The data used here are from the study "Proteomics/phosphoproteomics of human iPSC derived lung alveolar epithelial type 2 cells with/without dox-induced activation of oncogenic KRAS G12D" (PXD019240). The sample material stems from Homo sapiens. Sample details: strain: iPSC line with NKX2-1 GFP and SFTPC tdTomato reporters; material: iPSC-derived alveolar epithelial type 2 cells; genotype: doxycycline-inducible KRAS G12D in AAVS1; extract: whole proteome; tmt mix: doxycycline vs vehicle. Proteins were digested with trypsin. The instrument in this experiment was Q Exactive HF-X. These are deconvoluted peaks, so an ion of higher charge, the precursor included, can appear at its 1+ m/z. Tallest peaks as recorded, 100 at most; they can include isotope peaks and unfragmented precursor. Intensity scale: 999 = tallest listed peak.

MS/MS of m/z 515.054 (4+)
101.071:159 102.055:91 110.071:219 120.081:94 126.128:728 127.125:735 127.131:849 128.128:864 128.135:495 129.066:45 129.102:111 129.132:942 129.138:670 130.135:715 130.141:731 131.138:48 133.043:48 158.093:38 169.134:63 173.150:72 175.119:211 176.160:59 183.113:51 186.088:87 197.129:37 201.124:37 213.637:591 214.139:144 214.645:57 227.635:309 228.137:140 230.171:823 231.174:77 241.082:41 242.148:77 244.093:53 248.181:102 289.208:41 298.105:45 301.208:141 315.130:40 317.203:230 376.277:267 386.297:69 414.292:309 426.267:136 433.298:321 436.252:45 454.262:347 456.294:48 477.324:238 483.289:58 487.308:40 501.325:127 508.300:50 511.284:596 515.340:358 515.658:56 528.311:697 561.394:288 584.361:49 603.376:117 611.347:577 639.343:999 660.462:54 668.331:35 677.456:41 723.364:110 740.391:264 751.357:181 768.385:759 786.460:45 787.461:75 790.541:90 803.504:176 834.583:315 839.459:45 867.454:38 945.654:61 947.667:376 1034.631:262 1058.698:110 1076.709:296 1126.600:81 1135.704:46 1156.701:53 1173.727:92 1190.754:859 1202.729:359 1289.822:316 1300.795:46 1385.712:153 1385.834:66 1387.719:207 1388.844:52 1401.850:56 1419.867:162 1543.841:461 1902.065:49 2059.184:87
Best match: (+229.16)-SHGQEVNELK(+229.16)TK(+229.16)
Estimated confidence: very strong, 99%
Other candidates: -
Modifications: a TMT 6/10/11-plex tag on the N-terminus, a TMT 6/10/11-plex tag on K10 and a TMT 6/10/11-plex tag on K12
Molecular formula: C81[13C]12H156N21[15N]3O27
Share of listed intensity explained: 69%
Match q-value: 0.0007
Species: Homo sapiens
Observed mass: 2056.187 Da
Ions assigned: {"101.07": "immonium Q", "102.06": "immonium E", "110.07": "immonium H", "126.13": "tag reporter", "127.13": "tag reporter", "127.13": "tag reporter", "128.13": "tag reporter", "128.14": "tag reporter", "129.13": "tag reporter", "129.14": "tag reporter", "130.14": "tag reporter", "130.14": "tag reporter", "131.14": "tag reporter", "158.09": "GQ-CO internal", "186.09": "GQ internal", "227.64": "b2^2", "228.14": "b2^2 M+1", "230.17": "intact tag", "231.17": "intact tag M+1", "244.09": "NE internal", "289.21": "a1", "315.13": "GQE internal", "317.20": "b1", "376.28": "y1", "426.27": "a2", "436.25": "b2-H2O", "454.26": "b2", "477.32": "y2", "483.29": "a3", "511.28": "b3", "611.35": "a4", "639.34": "b4", "740.39": "a5", "751.36": "b5-NH3", "768.39": "b5", "834.58": "y3", "839.46": "a6", "867.45": "b6", "947.67": "y4", "1058.70": "y5-H2O", "1076.71": "y5", "1173.73": "y6-NH3", "1190.75": "y6", "1289.82": "y7", "1401.85": "y8-NH3"}